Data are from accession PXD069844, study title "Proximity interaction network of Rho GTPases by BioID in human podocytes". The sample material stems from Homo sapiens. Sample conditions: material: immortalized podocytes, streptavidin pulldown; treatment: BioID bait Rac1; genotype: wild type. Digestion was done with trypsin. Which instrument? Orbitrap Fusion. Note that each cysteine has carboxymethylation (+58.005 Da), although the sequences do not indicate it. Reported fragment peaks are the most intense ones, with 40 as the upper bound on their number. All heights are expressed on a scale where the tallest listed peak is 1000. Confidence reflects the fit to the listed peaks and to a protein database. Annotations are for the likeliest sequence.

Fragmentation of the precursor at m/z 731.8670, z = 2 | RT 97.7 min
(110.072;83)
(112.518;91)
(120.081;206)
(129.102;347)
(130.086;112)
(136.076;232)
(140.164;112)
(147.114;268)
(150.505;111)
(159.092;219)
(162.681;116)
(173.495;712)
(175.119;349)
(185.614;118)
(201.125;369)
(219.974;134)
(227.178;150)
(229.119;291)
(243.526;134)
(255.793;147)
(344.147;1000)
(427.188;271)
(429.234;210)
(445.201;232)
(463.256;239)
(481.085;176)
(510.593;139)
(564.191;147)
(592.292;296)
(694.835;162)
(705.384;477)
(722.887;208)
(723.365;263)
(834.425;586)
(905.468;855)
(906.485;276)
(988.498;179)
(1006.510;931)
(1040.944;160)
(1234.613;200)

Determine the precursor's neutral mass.
The expression (m/z − 1.00728) × 2 evaluates to 1461.719 Da.

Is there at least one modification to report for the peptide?
No, none.

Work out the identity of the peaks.
147.114 [y1]; 463.256 [y5]; 592.292 [y6]; 705.384 [y7]; 834.425 [y8]; 905.468 [y9]; 1006.510 [y10]; 1234.613 [y12]; 229.119 [b2]; 344.147 [b3]; 129.102 [y1-H2O]; 130.086 [y1-NH3]; 988.498 [y10-H2O]; 201.125 [a2]; 723.365 [precursor-NH3++]

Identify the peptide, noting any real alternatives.
IDDLTAELETAGSK 99%

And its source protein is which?
Ankyrin repeat domain-containing protein 26 (ANKRD26, Q9UPS8), residues 1406 to 1419.

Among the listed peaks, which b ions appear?
b2 and b3.

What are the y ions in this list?
y1, y5, y6, y7, y8, y9, y10 and y12.